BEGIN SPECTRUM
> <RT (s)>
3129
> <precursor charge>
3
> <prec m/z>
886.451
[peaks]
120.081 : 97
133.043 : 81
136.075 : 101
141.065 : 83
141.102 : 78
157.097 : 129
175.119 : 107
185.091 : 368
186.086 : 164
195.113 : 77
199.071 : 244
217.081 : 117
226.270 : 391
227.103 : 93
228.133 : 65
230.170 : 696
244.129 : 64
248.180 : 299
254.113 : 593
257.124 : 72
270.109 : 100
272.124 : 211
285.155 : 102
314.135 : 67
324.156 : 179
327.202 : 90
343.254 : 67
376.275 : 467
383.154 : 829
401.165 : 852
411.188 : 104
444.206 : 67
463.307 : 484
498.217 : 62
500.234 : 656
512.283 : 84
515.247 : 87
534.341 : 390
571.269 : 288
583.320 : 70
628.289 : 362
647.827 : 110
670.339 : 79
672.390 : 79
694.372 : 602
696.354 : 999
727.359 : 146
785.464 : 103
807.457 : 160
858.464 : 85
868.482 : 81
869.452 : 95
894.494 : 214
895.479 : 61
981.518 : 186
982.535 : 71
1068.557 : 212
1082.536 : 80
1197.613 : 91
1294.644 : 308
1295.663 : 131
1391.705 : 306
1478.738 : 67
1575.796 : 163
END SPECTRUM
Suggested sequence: (ac)-AASEVAGVVANAPSPPESSSLC(cam)ASK(tmt)
ID confidence: firm
Modifications: acetylation on the N-terminus, carbamidomethylation on C22 and a TMT 6/10/11-plex tag on K25
Molecular formula: C109[13C]4H186N29[15N]O41S
Theoretical neutral mass: 2656.3217 Da
Share of listed intensity explained: 83%
Bond coverage: 20 of 24
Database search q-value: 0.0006
Source protein: RING finger protein 214 (RNF214, Q8ND24)
Residues: 2-26
Taxon: Homo sapiens
Precursor neutral mass: 2656.331 Da
Residues the ladder does not order: A1-A2, V9-A12
Annotation: 133.043 = immonium C(cam), 157.097 = a2, 185.091 = b2, 186.086 = int(AN), 195.113 = int(PP), 199.071 = int(SE-H2O), 217.081 = int(SE), 227.103 = int(PE), 228.133 = int(VAG), 230.170 = whole tag, 244.129 = a3, 254.113 = b3-H2O, 257.124 = int(ANA), 272.124 = b3, 285.155 = int(VAN), 314.135 = int(PES), 324.156 = int(PPE), 327.202 = int(VAGV), 376.275 = y1, 383.154 = b4-H2O, 401.165 = b4, 411.188 = int(SPPE), 463.307 = y2, 498.217 = int(PPESS), 500.234 = b5, 534.341 = y3, 571.269 = b6, 628.289 = b7, 647.827 = y10²⁺, 694.372 = y4, 696.354 = y11²⁺, 727.359 = b8, 807.457 = y5, 894.494 = y6, 981.518 = y7, 1068.557 = y8, 1082.536 = b12, 1197.613 = y9, 1294.644 = y10, 1391.705 = y11, 1478.738 = y12, 1575.796 = y13

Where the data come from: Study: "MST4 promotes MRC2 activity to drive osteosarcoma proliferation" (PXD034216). Sample organism: Homo sapiens. The sample: strain: SaOS-2; material: osteosarcoma cells; tmt mix: MST4 overexpression and empty vector control, three replicates each. The protease used was trypsin. The spectra come from Orbitrap Fusion, and fragmentation was by HCD.